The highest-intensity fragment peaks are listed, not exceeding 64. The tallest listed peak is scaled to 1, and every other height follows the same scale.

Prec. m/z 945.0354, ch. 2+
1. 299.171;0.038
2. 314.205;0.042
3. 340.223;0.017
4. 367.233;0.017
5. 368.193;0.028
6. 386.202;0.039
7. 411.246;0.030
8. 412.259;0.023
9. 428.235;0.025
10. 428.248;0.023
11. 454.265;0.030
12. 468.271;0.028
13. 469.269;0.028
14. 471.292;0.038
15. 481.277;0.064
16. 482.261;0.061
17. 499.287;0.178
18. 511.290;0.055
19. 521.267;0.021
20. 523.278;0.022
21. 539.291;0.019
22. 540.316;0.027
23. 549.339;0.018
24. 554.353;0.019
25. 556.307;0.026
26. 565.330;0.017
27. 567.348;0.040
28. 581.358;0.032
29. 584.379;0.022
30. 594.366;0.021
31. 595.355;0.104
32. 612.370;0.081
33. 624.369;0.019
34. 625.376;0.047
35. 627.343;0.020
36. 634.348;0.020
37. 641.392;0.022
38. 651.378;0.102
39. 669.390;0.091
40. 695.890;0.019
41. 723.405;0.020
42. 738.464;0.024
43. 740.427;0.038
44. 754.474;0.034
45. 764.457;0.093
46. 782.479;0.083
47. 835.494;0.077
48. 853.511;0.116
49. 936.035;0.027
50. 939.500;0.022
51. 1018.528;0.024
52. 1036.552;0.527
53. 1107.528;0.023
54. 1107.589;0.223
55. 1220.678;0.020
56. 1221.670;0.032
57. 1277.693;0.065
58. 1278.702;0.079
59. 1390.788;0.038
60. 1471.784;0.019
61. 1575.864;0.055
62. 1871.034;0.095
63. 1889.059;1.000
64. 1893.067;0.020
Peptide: SLINALGLAPGQEITHVR
Probability: 99%
Other contenders: -
Mods: none | Molecular formula: C83H141N25O25 | Calculated monoisotopic mass: 1888.0530 Da | Precursor error: +1.7 ppm | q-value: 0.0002 | From protein: Arginine N-succinyltransferase, beta chain (CCNA_00617, A0A0H3C7E0) | Protein's organism: Caulobacter vibrioides | Cleavage: one end was not made by the enzyme | Order not fixed by the main ion series: S1-I3, G11-E13, I14-T15, H16-R18
Marked peaks: {"int INA": 299.171, "b3": 314.205, "y3": 411.246, "b4": 428.248, "a5": 471.292, "b5-H2O": 481.277, "b5-NH3": 482.261, "b5": 499.287, "a6": 584.379, "b6-H2O": 594.366, "b6": 612.370, "y5": 625.376, "b7-H2O": 651.378, "b7": 669.390, "y13++": 695.890, "b8-H2O": 764.457, "b8": 782.479, "b9-H2O": 835.494, "b9": 853.511, "p-H2O++": 936.035, "y8": 939.500, "y9-H2O": 1018.528, "y9": 1036.552, "y10": 1107.589, "y11": 1220.678, "y12": 1277.693, "y12 isotope": 1278.702, "y13": 1390.788, "y15": 1575.864, "p": 1889.059}

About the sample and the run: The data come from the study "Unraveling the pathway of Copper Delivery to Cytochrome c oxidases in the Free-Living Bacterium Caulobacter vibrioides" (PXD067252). Sample from Caulobacter vibrioides NA1000. Sample conditions: strain: NA1000; material: whole cells. Peptides were produced with trypsin as the protease. Analysis was carried out on timsTOF Pro.